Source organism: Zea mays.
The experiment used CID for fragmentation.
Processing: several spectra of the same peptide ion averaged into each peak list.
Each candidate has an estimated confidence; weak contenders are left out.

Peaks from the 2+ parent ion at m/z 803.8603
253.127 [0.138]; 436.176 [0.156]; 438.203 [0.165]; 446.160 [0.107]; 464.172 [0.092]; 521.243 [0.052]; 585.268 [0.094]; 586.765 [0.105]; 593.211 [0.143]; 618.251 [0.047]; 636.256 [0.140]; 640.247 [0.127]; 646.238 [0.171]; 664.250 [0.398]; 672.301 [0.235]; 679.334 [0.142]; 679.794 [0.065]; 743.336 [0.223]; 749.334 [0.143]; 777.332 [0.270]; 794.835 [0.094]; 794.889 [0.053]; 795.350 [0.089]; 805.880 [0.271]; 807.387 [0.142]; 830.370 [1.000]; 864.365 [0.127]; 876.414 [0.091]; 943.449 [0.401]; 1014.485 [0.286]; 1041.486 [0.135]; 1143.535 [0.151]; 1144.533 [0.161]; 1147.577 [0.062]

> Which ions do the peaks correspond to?
| m/z | ion |
|---|---|
| 830.37 | y8 |
| 943.45 | y9 |
| 664.25 | b7 |
| 1014.49 | y10 |
| 777.33 | b8 |
| 672.30 | y6 |
| 743.34 | y7 |
| 646.24 | b7-H2O |
| 438.20 | y4 |
| 1144.53 | y11 13C |
| 436.18 | a5 |
| 1143.54 | y11 |
| 593.21 | b6 |
| 749.33 | a8 |
| 636.26 | a7 |
| 253.13 | y2 |
| 864.37 | b9 |
| 446.16 | b5-H2O |
| 794.84 | parent-H2O²⁺ |
| 585.27 | y5 |
| 464.17 | b5 |
| 795.35 | parent-H2O²⁺ 13C |

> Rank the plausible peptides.
SGDGFEAISASFGQPH (0.99)

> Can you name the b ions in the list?
b5, b6, b7, b8 and b9.